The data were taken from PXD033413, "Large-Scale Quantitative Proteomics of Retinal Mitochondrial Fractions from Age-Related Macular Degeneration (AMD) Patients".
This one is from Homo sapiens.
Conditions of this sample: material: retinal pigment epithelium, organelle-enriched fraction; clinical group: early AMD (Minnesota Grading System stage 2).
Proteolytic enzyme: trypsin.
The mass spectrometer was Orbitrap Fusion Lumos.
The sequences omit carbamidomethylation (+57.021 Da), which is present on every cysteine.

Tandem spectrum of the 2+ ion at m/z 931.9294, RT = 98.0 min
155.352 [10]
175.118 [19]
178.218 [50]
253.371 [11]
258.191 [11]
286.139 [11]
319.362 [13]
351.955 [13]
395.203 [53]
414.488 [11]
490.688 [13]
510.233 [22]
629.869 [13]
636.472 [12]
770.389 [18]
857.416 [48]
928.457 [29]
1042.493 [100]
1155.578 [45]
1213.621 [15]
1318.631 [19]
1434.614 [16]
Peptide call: GVEGSDYINASFIDGYR
ID confidence: tentative
Not ruled out: GVEGSDYINASFLDGYR (tentative)
Marked peaks for the first candidate: y1 (175.118), b3 (286.139), y3 (395.203), y4 (510.233), y6 (770.389), y7 (857.416), y8 (928.457), y9 (1042.493), y10 (1155.578), y11 (1318.631)